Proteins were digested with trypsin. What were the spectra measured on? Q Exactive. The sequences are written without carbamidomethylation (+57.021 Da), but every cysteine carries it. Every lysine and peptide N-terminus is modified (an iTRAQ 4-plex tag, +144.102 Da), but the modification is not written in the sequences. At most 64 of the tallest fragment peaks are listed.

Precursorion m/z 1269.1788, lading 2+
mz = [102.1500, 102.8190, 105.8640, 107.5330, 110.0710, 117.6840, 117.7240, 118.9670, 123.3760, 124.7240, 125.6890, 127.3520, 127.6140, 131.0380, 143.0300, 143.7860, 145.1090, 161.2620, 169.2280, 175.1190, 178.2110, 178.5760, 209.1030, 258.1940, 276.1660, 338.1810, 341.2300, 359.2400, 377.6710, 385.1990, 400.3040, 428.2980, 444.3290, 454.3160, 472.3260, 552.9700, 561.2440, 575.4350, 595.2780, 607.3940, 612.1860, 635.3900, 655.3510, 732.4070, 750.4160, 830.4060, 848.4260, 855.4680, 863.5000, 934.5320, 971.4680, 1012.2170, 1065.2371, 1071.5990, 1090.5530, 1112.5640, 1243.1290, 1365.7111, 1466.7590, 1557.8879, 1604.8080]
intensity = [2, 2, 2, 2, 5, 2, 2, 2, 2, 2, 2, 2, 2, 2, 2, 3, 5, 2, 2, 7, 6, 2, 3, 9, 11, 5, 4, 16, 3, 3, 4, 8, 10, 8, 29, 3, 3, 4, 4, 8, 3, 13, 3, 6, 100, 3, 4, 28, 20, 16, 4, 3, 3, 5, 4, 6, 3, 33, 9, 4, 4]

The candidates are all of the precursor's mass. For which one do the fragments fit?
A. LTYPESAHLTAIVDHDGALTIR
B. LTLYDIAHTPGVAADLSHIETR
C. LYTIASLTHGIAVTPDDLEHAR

LTLYDIAHTPGVAADLSHIETR, listed as B. Totals of matched b and y ions: 3 for A, 15 for B and 3 for C.

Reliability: 99%
Annotation:
110.0710: Imm-H
145.1090: cleaved tag
175.1190: y1
209.1030: int. AH
258.1940: b1
276.1660: y2
338.1810: int. LSH
341.2300: b2-H2O
359.2400: b2
444.3290: a3
454.3160: b3-H2O
472.3260: b3
607.3940: a4
635.3900: b4
655.3510: y5
732.4070: b5-H2O
750.4160: b5
855.4680: y7
863.5000: b6
934.5320: b7
1071.5990: b8
1112.5640: y10
1365.7111: y13
1466.7590: y14